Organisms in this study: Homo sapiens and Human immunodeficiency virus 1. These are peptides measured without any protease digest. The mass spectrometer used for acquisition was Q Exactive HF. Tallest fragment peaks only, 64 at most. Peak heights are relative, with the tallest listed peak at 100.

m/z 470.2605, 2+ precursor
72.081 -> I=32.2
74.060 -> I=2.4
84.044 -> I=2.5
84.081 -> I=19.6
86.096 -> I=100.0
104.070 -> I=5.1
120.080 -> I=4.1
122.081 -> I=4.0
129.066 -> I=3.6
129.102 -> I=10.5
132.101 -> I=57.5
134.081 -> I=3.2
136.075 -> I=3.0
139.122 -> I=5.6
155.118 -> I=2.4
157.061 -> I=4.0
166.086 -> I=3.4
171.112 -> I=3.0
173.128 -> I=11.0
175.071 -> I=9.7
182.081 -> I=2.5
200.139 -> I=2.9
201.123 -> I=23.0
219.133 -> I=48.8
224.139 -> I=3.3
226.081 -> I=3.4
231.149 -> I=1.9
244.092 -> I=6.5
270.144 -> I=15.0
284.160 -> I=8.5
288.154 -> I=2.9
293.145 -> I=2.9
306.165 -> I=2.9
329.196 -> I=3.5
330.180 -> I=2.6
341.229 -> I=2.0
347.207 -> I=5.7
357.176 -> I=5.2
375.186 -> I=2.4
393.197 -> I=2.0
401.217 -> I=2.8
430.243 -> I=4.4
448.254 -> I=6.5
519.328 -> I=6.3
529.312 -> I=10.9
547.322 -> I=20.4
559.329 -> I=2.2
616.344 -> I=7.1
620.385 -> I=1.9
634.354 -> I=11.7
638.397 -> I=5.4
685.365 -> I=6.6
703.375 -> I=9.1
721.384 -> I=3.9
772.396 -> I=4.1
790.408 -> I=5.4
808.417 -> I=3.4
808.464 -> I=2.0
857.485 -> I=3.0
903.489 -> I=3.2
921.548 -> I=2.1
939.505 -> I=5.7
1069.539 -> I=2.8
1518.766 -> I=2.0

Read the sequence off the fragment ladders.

Neutral mass 938.506 Da (precursor m/z 470.2605, 2+).

With water plus a proton (19.018) as the starting point, the y ladder from the C-terminus reads:
y1 132.101: +113.083 = L/I
y2 219.133: +87.032 = S
y3 306.165: +87.032 = S
y4 393.197: +87.032 = S
From the final y ion to the full peptide (MH+): 546.32 = an unassigned stretch

b ladder, starting at 1.007 for a proton, read from the N-terminus:
b2 200.139: +199.132 = a gap (could be A + K, in either order)
b3 347.207: +147.068 = F
b4 448.254: +101.047 = T
b5 547.322: +99.068 = V
b6 634.354: +87.032 = S
b7 721.384: +87.030 = S
b8 808.417: +87.033 = S
Going from the last b ion to the whole peptide (MH+ minus water): 113.09 = L/I

These steps get as far as (199.132 Da)FTVSSSL, leaving the gaps open. Read L as L or I.

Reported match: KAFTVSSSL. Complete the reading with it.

KA weighs 199.132, for the gap of 199.132.
Calculated mass 938.507 Da; observed 938.506 Da.

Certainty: 0.99
Annotation:
  86.10 imm. L/I
  132.10 y1
  219.13 y2
  72.08 imm. V
  201.12 y2-H2O
  547.32 b5
  84.08 imm. K-NH3
  634.35 b6
  529.31 b5-H2O
  175.07 internal SS
  703.38 b7-H2O
  616.34 b6-H2O
  448.25 b4
  519.33 a5
  347.21 b3
  790.41 b8-H2O
  430.24 b4-H2O
  120.08 imm. F
  157.06 internal SS-H2O
  721.38 b7
  329.20 b3-H2O
  808.42 b8
  200.14 b2
  288.15 y3-H2O
  306.17 y3
  330.18 b3-NH3
  375.19 y4-H2O
  74.06 imm. T
  393.20 y4